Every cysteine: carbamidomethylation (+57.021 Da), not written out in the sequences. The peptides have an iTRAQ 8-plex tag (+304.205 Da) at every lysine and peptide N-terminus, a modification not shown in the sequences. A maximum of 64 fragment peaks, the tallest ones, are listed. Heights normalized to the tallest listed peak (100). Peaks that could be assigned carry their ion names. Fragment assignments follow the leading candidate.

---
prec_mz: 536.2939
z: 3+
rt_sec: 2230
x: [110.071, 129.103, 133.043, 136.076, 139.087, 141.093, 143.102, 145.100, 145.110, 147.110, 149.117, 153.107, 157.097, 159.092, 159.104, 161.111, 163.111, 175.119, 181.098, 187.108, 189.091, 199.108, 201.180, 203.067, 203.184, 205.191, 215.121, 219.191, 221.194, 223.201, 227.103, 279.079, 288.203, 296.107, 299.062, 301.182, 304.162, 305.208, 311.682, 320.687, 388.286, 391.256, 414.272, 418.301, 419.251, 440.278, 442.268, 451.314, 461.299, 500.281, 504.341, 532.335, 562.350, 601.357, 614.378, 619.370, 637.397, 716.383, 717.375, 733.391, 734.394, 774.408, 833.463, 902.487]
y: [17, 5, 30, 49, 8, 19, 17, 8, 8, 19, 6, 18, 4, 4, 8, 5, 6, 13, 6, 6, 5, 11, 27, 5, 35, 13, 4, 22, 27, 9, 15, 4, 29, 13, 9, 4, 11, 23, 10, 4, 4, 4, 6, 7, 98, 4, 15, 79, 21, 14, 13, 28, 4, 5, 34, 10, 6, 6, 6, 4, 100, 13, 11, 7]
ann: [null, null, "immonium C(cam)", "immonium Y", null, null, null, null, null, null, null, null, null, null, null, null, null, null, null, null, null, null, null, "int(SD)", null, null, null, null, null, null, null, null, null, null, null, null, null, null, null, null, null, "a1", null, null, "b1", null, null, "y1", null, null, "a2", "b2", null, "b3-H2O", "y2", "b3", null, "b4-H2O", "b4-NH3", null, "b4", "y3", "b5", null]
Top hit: NISDVCYK [99%]
Elemental formula: C56[13C]14H115N17[15N]2O21S | Precursor error: -2.9 ppm | Intensity explained: 47% | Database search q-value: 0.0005 | Cleavage: one end was not made by the enzyme | Order not shown by the fragments: none

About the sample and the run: Taxon: Sus scrofa domesticus. Conditions of this sample: run type: fraction series; strain: Duroc x Landrace x Large White crossbred; material: longissimus dorsi skeletal muscle; multiplexed diets: control (1.31% lysine), lysine deficiency (0.83% lysine), lysine rescue, pooled reference; fraction: 12. The proteins had been digested by trypsin. Fragmentation by HCD; spectra measured on Orbitrap Fusion.